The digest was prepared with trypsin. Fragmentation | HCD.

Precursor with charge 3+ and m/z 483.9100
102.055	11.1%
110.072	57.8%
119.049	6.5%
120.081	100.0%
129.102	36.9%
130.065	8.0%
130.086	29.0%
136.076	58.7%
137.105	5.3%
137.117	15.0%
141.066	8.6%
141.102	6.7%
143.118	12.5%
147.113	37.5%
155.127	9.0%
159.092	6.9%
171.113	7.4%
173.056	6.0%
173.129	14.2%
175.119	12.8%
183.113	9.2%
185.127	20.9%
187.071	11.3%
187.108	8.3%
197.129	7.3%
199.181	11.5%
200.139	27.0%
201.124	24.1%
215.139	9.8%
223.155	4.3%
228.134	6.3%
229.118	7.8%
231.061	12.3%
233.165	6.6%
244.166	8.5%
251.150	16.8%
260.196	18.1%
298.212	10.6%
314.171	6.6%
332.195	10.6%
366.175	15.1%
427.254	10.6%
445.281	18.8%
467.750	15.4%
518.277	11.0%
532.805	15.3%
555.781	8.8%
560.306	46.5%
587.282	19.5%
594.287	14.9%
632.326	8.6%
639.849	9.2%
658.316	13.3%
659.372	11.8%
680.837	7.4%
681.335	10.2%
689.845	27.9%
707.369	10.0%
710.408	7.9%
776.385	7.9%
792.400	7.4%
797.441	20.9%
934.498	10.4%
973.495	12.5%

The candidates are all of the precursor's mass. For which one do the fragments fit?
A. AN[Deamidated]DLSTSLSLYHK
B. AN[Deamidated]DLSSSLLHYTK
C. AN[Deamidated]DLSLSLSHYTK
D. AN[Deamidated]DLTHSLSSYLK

Select D (AN[Deamidated]DLTHSLSSYLK).

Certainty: 99%
Fragment annotation: 136.076 [imm Y]; 110.072 [imm H]; 147.113 [y1]; 129.102 [y1-H2O]; 130.086 [y1-NH3]; 689.845 [y12++]; 797.441 [y7]; 260.196 [y2]; 467.750 [y8++]; 187.071 [b2]; 518.277 [y9++]; 934.498 [y8]; 681.335 [y12-NH3++]; 632.326 [y11++]; 710.408 [y6]; 680.837 [y12-H2O++]